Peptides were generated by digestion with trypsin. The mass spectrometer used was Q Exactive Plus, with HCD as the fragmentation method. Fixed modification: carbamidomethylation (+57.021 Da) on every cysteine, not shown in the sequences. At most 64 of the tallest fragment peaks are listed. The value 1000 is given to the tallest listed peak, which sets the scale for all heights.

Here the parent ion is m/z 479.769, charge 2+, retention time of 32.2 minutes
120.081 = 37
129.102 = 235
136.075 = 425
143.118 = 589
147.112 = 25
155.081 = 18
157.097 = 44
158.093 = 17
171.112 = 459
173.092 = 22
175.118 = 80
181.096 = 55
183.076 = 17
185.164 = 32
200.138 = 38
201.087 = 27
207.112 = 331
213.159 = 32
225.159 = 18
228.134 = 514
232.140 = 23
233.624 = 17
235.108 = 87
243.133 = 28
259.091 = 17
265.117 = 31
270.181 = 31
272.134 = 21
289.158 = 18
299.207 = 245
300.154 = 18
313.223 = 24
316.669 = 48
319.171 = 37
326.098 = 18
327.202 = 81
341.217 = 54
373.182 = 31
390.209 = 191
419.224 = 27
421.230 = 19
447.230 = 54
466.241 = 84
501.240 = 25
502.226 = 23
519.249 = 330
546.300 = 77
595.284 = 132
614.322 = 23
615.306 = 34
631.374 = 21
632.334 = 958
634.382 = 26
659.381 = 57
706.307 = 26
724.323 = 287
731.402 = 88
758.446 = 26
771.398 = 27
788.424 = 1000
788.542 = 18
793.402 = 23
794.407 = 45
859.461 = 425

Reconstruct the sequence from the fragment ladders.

The neutral mass calculated from the precursor m/z 479.769 and charge 2+ is 957.523 Da.

y series from the C-terminal end, starting value H2O + H+ (19.018):
y1 175.118: +156.100 = R
y2 289.158: +114.040 = N
y3 390.209: +101.051 = T
y4 519.249: +129.040 = E
y5 632.334: +113.085 = L/I
y6 731.402: +99.068 = V
y7 788.424: +57.022 = G
y8 859.461: +71.037 = A
Interval from the last y ion to the full peptide (MH+): 99.07 = V

Reading the b ions from the N-terminus, with a proton (1.007) as the start:
b2 171.112: +170.105 = perhaps A + V, or G + L/I (order unknown)
b3 228.134: +57.022 = G
b4 327.202: +99.068 = V

Sequence matched: VAGVLETNR (theoretical mass 957.524 Da). The mass differences alone cannot distinguish L from I.

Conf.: confident
Peaks accounted for:
129.102: internal-GV-CO
143.118: a(2)
157.097: internal-GV
158.093: y(1)-NH3
171.112: b(2)
175.118: y(1)
185.164: internal-VL-CO
200.138: a(3)
213.159: internal-VL
228.134: b(3)
243.133: internal-LE
270.181: internal-GVL
272.134: y(2)-NH3
289.158: y(2)
299.207: a(4)
316.669: y(5)^2
327.202: b(4)
341.217: internal-AGVL
373.182: y(3)-NH3
390.209: y(3)
421.230: y(8)-H2O^2
501.240: y(4)-H2O
502.226: y(4)-NH3
519.249: y(4)
614.322: y(5)-H2O
615.306: y(5)-NH3
632.334: y(5)
731.402: y(6)
771.398: y(7)-NH3
788.424: y(7)
859.461: y(8)